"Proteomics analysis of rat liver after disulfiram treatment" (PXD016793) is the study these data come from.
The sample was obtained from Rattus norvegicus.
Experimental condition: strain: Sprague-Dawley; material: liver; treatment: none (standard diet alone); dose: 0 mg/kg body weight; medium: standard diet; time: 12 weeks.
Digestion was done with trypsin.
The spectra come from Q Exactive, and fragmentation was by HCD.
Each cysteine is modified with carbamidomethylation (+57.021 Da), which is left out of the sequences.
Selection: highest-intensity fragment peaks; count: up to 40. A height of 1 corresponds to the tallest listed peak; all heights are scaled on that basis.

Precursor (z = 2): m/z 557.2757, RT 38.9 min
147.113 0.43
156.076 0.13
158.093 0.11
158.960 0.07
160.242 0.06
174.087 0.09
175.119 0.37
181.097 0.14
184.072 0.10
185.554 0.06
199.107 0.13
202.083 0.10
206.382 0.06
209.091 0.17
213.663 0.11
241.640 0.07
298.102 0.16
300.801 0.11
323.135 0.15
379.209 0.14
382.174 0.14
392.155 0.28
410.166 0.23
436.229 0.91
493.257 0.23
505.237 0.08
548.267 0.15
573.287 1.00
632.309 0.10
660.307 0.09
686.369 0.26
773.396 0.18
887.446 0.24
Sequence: EPNSLHGGFR, 99%
Mods: none | Calculated monoisotopic mass: 1112.5363 Da | Precursor error: +0.5 ppm | Bonds covered: 7 of 9 | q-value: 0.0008 | Source protein: Galactose mutarotase (Galm, Q66HG4) | Location: 102-111 | Order taken from the database: E1-P2, G8-F9
What each peak is: 573.287 = y5 | 436.229 = y4 | 175.119 = y1 | 686.369 = y6 | 887.446 = y8 | 410.166 = b4-H2O | 773.396 = y7 | 209.091 = b2-H2O | 323.135 = b3-H2O | 548.267 = prec-H2O^2+ | 379.209 = y3 | 199.107 = a2 | 158.093 = y1-NH3 | 184.072 = NS-H2O internal | 202.083 = NS internal | 660.307 = b6-H2O | 174.087 = NS-CO internal